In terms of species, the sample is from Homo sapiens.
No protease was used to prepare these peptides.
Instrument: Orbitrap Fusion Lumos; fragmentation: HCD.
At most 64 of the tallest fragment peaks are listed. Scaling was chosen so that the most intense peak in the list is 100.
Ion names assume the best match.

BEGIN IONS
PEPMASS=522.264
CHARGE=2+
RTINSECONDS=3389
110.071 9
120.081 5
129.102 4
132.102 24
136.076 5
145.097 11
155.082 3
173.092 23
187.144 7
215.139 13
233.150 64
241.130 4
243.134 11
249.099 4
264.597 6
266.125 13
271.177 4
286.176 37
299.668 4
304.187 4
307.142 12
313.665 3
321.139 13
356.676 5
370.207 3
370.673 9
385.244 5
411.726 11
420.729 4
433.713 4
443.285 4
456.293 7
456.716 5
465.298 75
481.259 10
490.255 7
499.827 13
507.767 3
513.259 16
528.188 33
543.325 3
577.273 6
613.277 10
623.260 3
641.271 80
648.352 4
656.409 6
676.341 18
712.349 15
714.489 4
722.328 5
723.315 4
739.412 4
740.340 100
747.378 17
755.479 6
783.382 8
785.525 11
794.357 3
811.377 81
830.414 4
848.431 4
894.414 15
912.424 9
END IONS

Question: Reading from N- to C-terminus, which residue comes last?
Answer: L/I (leucine or isoleucine).

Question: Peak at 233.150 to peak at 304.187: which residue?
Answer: With a residue mass of 71.037, alanine (A) matches the gap of 71.037.

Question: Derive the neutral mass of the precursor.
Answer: First m/z − 1.00728, then × 2: 1042.513 Da.

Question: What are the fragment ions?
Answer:
132.102 → y(1)
233.150 → y(2)
304.187 → y(3)
266.125 → b(2)
528.188 → b(4)
264.597 → b(4)^2
641.271 → b(5)
321.139 → b(5)^2
740.340 → b(6)
370.673 → b(6)^2
811.377 → b(7)
912.424 → b(8)
456.716 → b(8)^2
215.139 → y(2)-18
286.176 → y(3)-18
385.244 → y(4)-18
249.099 → b(2)-17
577.273 → b(5)-64
623.260 → b(5)-18
676.341 → b(6)-64
722.328 → b(6)-18
723.315 → b(6)-17
747.378 → b(7)-64
794.357 → b(7)-17
848.431 → b(8)-64
894.414 → b(8)-18
613.277 → a(5)
712.349 → a(6)
783.382 → a(7)
513.259 → prec-18^2
145.097 → AT-28 internal
155.082 → AT-18 internal
173.092 → AT internal
110.071 → imm. H

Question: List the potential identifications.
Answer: {"HQM(+15.99)DLVATL": "confident, 99%"}

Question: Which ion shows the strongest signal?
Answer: Peak m/z 740.340 -> b(6): the first 6 residues (HQMDLV), charge 1+.